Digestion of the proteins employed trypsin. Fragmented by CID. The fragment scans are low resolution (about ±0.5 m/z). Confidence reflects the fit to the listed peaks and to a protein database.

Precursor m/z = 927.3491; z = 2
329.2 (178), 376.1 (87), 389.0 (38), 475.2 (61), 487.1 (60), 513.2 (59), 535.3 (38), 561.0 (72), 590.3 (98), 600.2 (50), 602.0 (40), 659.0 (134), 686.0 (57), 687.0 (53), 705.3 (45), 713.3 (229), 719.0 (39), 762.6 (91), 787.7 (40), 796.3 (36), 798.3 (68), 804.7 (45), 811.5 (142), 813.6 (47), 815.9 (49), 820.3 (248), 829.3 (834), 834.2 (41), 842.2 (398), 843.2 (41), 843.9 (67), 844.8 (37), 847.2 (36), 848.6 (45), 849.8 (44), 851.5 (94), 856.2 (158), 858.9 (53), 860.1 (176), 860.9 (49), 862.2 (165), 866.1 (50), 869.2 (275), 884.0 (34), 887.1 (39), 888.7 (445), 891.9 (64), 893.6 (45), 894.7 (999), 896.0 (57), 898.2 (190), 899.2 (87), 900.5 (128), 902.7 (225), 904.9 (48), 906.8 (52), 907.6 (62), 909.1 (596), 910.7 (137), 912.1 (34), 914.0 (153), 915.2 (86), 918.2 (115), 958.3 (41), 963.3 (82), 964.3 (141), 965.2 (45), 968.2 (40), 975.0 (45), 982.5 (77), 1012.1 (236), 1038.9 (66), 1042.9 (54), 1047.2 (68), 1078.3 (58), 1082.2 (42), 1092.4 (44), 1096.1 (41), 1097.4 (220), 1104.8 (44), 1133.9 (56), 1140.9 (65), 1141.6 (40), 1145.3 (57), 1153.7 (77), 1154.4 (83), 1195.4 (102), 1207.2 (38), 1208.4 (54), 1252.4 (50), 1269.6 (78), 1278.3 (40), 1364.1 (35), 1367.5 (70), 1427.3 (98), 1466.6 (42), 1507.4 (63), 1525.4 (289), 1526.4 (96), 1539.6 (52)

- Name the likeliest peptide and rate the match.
  #1 (tmt)-VPSSLEGS(ph)EGDGDT(ph)D | confident

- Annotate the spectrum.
  487.1	y4
602.0	y5
659.0	y6
1012.1	y9
1525.4	y14
329.2	b1
513.2	b3
600.2	b4
713.3	b5
842.2	b6
1195.4	b9
1252.4	b10
1367.5	b11
1539.6	b13
389.0	y4-98
561.0	y6-98
914.0	y9-98
1427.3	y14-98
1507.4	y14-18
1097.4	b9-98
1154.4	b10-98
1269.6	b11-98
918.2	p-18^2
843.2	b6 13C
1526.4	y14 13C

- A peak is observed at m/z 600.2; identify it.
  The peak at m/z 600.2 is b4: the first 4 residues (VPSS), charge 1+.

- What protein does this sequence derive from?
  Pseudouridylate synthase 1 homolog (Pus1, Q9WU56), residues 409 to 423.